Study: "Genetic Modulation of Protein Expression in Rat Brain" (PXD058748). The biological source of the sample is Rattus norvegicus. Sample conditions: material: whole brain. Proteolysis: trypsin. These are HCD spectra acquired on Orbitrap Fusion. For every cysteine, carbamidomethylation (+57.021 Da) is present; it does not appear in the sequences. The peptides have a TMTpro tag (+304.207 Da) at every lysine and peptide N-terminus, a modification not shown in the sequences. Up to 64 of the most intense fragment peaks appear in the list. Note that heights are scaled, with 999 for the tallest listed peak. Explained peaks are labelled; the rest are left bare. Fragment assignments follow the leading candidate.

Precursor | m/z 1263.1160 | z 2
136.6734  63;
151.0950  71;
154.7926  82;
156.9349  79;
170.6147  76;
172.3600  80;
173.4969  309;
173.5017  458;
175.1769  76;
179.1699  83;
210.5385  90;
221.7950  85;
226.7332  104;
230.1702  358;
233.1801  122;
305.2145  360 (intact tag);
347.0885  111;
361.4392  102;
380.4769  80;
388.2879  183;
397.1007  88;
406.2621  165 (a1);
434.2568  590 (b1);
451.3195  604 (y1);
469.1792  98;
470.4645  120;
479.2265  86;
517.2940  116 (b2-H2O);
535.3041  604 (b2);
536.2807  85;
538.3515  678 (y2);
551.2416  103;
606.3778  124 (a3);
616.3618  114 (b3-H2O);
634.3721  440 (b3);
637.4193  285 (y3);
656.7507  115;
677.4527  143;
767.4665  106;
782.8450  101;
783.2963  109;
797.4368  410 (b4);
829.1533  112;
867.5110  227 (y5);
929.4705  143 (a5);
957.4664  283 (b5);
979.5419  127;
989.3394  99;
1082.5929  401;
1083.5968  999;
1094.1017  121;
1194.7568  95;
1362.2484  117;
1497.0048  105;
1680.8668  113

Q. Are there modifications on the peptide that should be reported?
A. Nope.

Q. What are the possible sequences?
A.
  ETVYCLNDDDETEVSK, firm